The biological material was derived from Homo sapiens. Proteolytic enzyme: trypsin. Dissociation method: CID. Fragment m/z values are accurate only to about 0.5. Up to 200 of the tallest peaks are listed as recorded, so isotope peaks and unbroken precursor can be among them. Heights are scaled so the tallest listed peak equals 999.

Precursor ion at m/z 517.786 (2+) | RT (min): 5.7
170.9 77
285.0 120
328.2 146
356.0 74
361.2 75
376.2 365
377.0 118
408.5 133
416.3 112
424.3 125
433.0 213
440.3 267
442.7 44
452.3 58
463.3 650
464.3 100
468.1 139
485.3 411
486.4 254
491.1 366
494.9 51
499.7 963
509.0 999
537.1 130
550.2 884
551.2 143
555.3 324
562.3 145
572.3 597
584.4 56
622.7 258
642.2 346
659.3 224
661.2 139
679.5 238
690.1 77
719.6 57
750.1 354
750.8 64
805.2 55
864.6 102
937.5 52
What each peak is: 376.2 y1 +K(tmt), 463.3 y2 +S, 550.2 y3 +S, 679.5 y4 +E, 750.1 y5 +A, 864.6 y6 +N, 433.0 y6^2+, 170.9 b2 +GL, 285.0 b3 +N, 356.0 b4 +A, 485.3 b5 +E, 572.3 b6 +S, 659.3 b7 +S, 468.1 b5-17, 328.2 a4, 509.0 precursor-18^2+, 377.0 y1 isotope, 464.3 y2 isotope, 551.2 y3 isotope
Likeliest peptide: GLNAESSK(tmt), probability 99%
Chemical formula: C40[13C]4H76N11[15N]O16
Intensity explained: 59%
Bonds covered: 6 of 7
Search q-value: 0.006
Organism: Homo sapiens
Observed mass: 1033.557 Da